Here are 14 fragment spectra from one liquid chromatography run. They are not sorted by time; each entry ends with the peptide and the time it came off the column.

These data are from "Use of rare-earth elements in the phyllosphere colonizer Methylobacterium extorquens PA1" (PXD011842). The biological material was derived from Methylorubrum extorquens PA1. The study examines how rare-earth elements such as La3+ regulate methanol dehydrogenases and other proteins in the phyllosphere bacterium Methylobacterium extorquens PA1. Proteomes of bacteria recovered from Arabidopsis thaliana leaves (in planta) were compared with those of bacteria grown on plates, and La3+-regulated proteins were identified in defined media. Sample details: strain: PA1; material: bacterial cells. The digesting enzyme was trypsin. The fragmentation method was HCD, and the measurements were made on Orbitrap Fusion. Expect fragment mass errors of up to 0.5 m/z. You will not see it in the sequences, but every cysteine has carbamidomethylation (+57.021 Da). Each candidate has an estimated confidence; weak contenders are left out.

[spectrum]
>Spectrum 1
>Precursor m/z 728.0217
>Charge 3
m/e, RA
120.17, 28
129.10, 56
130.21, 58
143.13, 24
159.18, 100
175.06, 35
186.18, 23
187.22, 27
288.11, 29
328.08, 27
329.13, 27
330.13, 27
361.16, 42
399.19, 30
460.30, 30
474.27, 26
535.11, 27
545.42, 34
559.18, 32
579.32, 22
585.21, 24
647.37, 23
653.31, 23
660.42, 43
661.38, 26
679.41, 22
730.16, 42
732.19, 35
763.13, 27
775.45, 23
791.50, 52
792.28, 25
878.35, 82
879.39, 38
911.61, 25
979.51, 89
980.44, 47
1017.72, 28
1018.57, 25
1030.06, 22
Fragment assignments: {"immonium F": 120.17, "immonium W": 159.18, "y1": 175.06, "a2": 187.22, "y3": 361.16, "y4": 474.27, "y5": 545.42, "b11²⁺": 653.31, "y6": 660.42, "y7": 791.50, "y8": 878.35, "y8+i": 879.39, "b16²⁺ or y16-H2O²⁺": 911.61, "y9": 979.51, "y9+i": 980.44, "b9": 1017.72}
Ranking: {"ITKPFSDEVWTSMDALGER": 0.99}
Retention time: 75.3 min

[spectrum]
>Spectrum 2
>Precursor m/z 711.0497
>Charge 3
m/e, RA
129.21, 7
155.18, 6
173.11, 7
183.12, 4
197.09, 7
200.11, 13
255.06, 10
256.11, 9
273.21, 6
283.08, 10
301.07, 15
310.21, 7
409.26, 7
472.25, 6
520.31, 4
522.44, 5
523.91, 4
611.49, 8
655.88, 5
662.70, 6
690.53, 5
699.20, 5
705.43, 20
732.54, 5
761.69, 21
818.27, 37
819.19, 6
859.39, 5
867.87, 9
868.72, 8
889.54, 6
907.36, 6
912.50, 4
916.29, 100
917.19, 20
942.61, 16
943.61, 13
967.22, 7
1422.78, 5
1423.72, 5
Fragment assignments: {"b2": 129.21, "b3": 200.11, "a4": 273.21, "b4-H2O": 283.08, "b4": 301.07, "y4": 520.31, "precursor-H2O³⁺": 705.43, "y6": 732.54, "y13²⁺": 761.69, "y14²⁺": 818.27, "y15²⁺": 867.87, "y16²⁺": 916.29, "y8": 942.61, "y12": 1422.78, "y12+i": 1423.72}
Ranking: {"GAATPVLVIDDHPIVLQGCR": 0.99}
Retention time: 69.9 min

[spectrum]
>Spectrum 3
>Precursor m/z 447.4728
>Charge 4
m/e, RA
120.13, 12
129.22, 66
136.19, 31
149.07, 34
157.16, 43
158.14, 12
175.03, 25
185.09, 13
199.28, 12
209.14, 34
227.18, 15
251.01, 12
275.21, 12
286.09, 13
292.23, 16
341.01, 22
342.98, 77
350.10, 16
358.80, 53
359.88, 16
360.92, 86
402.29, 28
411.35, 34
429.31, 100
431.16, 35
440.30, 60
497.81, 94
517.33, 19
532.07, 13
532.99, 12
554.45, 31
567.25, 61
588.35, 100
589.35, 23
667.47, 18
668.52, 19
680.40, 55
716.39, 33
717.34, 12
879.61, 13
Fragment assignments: {"immonium Y": 136.19, "y1-H2O": 157.16, "y1": 175.03, "b2": 209.14, "b7²⁺": 341.01, "y6²⁺": 358.80, "y3": 402.29, "y8²⁺": 497.81, "y4": 517.33, "y9²⁺": 554.45, "b6": 567.25, "y5": 588.35, "y5+i": 589.35, "y11²⁺": 668.52, "b7": 680.40, "y6": 716.39, "y6+i": 717.34, "y7": 879.61}
Ranking: {"AHGADDLIDYKADNLR": 0.99}
Retention time: 42.2 min

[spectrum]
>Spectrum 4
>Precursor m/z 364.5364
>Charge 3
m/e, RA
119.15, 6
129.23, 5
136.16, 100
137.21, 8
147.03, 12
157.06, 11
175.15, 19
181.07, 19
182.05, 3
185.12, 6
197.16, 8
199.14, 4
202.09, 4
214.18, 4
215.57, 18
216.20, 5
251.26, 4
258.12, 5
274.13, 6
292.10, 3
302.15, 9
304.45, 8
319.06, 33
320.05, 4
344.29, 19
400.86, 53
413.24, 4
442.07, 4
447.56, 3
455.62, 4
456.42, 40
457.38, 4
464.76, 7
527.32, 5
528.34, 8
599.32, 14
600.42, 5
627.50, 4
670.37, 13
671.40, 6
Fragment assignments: {"immonium Y": 136.16, "y1-H2O": 157.06, "y1": 175.15, "y3²⁺": 215.57, "b2": 292.10, "y6²⁺": 344.29, "y7²⁺": 400.86, "y3-NH3": 413.24, "y8²⁺": 464.76, "y5-NH3": 599.32, "y5-NH3+i": 600.42, "y6-NH3": 670.37, "y6-NH3+i": 671.40}
Ranking: {"YQLAADRVR": 0.99}
Retention time: 23.1 min

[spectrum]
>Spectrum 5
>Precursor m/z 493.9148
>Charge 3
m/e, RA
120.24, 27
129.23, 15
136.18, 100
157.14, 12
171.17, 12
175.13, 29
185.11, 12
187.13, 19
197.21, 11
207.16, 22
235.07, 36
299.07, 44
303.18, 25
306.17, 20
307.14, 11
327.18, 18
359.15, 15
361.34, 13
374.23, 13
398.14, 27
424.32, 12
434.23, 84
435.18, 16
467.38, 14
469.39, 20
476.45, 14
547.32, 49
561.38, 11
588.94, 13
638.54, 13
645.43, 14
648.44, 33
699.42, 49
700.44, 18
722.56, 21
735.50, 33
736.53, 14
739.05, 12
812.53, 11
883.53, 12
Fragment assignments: {"immonium Y": 136.18, "y1-H2O": 157.14, "y1": 175.13, "a2": 299.07, "y2": 303.18, "b2": 327.18, "b3": 398.14, "y3": 434.23, "y3+i": 435.18, "b8²⁺": 467.38, "y4": 547.32, "b4": 561.38, "y5": 648.44, "y6": 735.50, "y6+i": 736.53}
Ranking: {"YYAYALSTIMQR": 0.99}
Retention time: 72.0 min

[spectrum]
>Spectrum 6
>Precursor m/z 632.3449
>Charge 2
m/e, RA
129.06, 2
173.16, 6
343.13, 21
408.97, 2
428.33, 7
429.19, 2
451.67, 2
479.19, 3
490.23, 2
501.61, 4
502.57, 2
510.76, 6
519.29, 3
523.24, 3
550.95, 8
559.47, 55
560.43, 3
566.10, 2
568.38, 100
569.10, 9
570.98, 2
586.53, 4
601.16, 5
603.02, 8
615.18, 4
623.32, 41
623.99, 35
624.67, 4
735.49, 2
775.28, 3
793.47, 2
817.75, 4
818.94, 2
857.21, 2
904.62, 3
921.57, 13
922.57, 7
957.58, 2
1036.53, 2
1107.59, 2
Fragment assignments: {"b3": 343.13, "b8²⁺": 428.33, "b10²⁺": 559.47, "b6-H2O": 568.38, "b6-NH3": 569.10, "b6": 586.53, "precursor-H2O²⁺": 623.32, "y8-NH3": 904.62, "y8": 921.57, "y8+i": 922.57}
Ranking: {"RADGSVIRFDK": 0.99}
Retention time: 22.6 min

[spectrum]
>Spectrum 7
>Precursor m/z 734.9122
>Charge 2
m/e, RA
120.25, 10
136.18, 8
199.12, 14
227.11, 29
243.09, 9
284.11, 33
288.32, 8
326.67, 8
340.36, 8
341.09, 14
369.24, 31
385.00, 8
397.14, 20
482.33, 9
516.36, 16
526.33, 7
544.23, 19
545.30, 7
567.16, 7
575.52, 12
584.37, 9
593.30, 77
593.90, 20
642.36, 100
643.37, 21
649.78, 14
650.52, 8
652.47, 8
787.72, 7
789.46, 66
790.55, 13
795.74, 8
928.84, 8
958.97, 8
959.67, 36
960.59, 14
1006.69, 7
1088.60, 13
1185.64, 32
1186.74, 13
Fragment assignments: {"immonium F": 120.25, "b3": 284.11, "y2": 288.32, "a5": 482.33, "y5": 545.30, "b6": 567.16, "y11-H2O²⁺": 584.37, "y11²⁺": 593.30, "y6": 642.36, "y6+i": 643.37, "y12²⁺": 649.78, "a7": 652.47, "y7": 789.46, "y7+i": 790.55, "y9": 959.67, "y9+i": 960.59, "y10": 1088.60, "y11": 1185.64, "y11+i": 1186.74}
Ranking: {"LGLPEGLFPAGEIR": 0.99}
Retention time: 85.9 min

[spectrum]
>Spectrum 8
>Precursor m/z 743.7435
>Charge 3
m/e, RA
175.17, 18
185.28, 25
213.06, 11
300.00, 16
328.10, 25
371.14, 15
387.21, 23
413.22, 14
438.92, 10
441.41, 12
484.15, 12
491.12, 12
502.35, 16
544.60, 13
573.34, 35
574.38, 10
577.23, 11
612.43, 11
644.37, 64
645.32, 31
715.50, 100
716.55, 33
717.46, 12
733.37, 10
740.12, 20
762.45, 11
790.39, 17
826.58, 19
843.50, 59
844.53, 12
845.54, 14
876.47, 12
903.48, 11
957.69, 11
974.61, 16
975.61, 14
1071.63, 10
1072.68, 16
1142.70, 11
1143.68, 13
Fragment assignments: {"y1": 175.17, "b2": 213.06, "b3": 328.10, "y3": 387.21, "b4": 441.41, "y4": 502.35, "b10²⁺": 544.60, "y5": 573.34, "y5+i": 574.38, "y6": 644.37, "y6+i": 645.32, "y7": 715.50, "y7+i": 716.55, "b6": 733.37, "y15-H2O²⁺": 740.12, "a7": 762.45, "b7": 790.39, "y8": 843.50, "y8+i": 844.53, "b8": 903.48, "b9": 974.61, "y10": 1071.63, "y11": 1142.70}
Ranking: {"VIDLYEGLAIADIQAAADVLR": 0.99}
Retention time: 108.9 min

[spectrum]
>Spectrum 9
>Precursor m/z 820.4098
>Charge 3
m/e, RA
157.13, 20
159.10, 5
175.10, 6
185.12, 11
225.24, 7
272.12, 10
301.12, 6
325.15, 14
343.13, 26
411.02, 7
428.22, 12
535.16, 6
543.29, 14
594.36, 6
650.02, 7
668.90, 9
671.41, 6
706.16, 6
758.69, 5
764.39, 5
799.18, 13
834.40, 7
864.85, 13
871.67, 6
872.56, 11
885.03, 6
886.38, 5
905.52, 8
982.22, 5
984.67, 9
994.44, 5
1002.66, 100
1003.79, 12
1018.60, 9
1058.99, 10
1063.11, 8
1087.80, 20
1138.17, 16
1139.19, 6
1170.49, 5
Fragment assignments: {"a2 or y1-H2O": 157.13, "y1": 175.10, "b2": 185.12, "y5²⁺": 272.12, "b4-H2O": 325.15, "b4": 343.13, "y4-H2O or a5": 428.22, "y5": 543.29, "y17³⁺ or y12-H2O²⁺": 668.90, "y6": 671.41, "y7": 834.40, "y15²⁺": 872.56, "y8": 905.52, "y17²⁺": 1002.66, "y9": 1018.60, "y18²⁺": 1058.99, "y19²⁺": 1087.80, "y20²⁺": 1138.17}
Ranking: {"AITGLPYCTQHAQIAYQPAAER": 0.99}
Retention time: 54.8 min

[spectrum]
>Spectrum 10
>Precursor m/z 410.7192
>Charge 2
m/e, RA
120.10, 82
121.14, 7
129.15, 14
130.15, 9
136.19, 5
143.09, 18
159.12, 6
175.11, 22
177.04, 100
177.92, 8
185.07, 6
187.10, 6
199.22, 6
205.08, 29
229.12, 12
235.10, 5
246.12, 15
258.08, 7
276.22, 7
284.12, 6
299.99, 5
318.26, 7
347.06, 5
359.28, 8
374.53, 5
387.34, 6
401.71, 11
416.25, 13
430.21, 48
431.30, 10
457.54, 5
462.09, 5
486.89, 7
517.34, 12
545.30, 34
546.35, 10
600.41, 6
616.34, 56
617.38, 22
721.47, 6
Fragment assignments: {"immonium F": 120.10, "y1": 175.11, "a2": 177.04, "b2-H2O": 187.10, "b2": 205.08, "y2-NH3": 229.12, "y2": 246.12, "b3-H2O": 258.08, "b3": 276.22, "y3": 359.28, "precursor-H2O²⁺": 401.71, "y4": 430.21, "y4+i": 431.30, "b5": 462.09, "y5": 545.30, "y5+i": 546.35, "y6": 616.34, "y6+i": 617.38}
Ranking: {"GFADAIAR": 0.99}
Retention time: 40.8 min

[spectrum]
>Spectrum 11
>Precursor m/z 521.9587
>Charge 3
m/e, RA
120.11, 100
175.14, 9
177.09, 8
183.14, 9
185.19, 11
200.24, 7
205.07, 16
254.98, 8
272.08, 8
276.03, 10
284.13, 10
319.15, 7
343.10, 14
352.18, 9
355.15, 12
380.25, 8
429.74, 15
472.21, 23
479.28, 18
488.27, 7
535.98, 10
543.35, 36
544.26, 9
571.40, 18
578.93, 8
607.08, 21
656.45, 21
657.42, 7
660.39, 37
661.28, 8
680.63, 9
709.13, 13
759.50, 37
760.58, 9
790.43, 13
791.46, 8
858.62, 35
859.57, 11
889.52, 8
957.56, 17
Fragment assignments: {"immonium F": 120.11, "y1": 175.14, "a2": 177.09, "b2": 205.07, "b3": 352.18, "y7²⁺": 380.25, "y8²⁺": 429.74, "y9²⁺": 479.28, "y4": 488.27, "y10²⁺": 535.98, "y11²⁺": 571.40, "y12²⁺": 607.08, "y6": 660.39, "y6+i": 661.28, "y13²⁺": 680.63, "y14²⁺": 709.13, "y7": 759.50, "y7+i": 760.58, "y8": 858.62, "y8+i": 859.57, "y9": 957.56}
Ranking: {"FGFAALVVVGDQKGR": 0.99}
Retention time: 68.1 min

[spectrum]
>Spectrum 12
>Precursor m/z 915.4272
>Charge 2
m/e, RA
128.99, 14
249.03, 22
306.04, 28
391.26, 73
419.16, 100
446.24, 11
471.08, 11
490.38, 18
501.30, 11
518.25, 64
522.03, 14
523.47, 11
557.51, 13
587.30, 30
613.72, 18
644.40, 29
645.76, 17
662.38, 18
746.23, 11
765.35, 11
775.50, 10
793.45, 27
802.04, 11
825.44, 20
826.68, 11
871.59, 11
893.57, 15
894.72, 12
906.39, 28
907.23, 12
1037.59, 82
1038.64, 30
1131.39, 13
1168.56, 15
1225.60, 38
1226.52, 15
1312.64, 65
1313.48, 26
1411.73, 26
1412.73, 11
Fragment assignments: {"b2": 249.03, "b3": 306.04, "a4": 391.26, "b4": 419.16, "y4": 446.24, "y8²⁺": 471.08, "a5": 490.38, "b5-NH3": 501.30, "b5": 518.25, "b6-H2O": 587.30, "b7-H2O or y6-H2O": 644.40, "b7 or y6": 662.38, "b8": 793.45, "y7": 825.44, "precursor-H2O²⁺": 906.39, "y9": 1037.59, "y9+i": 1038.64, "y10 or b11": 1168.56, "y11": 1225.60, "y11+i": 1226.52, "y12": 1312.64, "y12+i": 1313.48, "y13": 1411.73, "y13+i": 1412.73}
Ranking: {"[-17.0265]-QHGLVSGMPDYSESIAR": 0.99}
Retention time: 65.1 min

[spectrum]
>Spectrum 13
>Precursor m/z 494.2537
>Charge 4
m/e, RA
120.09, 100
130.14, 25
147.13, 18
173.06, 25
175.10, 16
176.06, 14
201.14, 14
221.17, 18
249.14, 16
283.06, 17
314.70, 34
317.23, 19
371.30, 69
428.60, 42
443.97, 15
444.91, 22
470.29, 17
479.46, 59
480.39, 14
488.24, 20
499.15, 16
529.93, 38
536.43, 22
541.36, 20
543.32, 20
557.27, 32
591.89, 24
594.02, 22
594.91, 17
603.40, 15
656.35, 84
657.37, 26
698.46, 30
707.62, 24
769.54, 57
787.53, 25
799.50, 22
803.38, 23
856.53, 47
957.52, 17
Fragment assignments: {"immonium F": 120.09, "y1-NH3": 130.14, "y1": 147.13, "a2": 201.14, "y3": 317.23, "y9-H2O²⁺": 470.29, "y9²⁺": 479.46, "y10²⁺": 529.93, "b5": 557.27, "y11²⁺": 603.40, "b6": 656.35, "b6+i": 657.37, "y6": 698.46, "b7": 769.54, "y7": 799.50, "y8": 856.53, "y9": 957.52}
Ranking: {"LDGRDVLFTTGTDEHGLK": 0.99}
Retention time: 50.9 min

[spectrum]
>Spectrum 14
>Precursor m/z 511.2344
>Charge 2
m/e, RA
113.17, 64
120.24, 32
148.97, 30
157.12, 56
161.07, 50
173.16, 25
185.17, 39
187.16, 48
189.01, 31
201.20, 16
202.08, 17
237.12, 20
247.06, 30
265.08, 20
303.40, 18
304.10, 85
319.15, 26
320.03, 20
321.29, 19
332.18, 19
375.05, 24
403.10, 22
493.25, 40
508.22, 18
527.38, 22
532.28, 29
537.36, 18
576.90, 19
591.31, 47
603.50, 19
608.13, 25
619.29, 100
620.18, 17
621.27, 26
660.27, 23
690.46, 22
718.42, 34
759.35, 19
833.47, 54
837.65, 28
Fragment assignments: {"y1-H2O": 157.12, "a2": 161.07, "b2": 189.01, "b3 or y2": 304.10, "b4 or y3": 403.10, "y4": 532.28, "y5": 619.29, "y5+i": 620.18, "y6": 718.42, "y7": 833.47}
Ranking: {"GMDVSEVER": 0.99}
Retention time: 32.4 min